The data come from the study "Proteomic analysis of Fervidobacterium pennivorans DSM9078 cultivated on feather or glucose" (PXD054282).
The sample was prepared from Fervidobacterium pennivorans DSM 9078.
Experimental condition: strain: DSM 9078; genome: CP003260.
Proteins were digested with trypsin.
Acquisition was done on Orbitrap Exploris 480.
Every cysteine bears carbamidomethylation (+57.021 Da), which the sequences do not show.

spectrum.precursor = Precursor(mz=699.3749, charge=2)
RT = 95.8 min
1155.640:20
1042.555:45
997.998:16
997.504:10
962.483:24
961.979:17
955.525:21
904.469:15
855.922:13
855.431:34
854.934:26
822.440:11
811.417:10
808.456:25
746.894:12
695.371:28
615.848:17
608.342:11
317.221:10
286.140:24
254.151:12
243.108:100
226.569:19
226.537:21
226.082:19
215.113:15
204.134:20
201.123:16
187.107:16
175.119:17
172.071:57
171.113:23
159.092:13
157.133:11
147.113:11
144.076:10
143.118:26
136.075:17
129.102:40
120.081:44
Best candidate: NGALSFISTW(+3.99)IGK - strong
Modifications: oxidation to kynurenine on W10
Calculated mass: 1396.7351 Da
Error: +0.1 ppm
Intensity explained: 64%
Backbone bonds with an ion: 10 of 12
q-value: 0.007
Annotation: 243.11 b3, 172.07 b2, 1042.56 y9, 120.08 Imm-F, 129.10 y1-H2O, 695.37 y6, 143.12 int IG-CO, 808.46 y7, 171.11 int IG, 955.53 y8, 1155.64 y10, 204.13 y2, 226.08 b3-NH3, 201.12 int LS, 187.11 y2-NH3, 215.11 a3, 159.09 Imm-W, 147.11 y1, 608.34 y5, 317.22 y3, 144.08 a2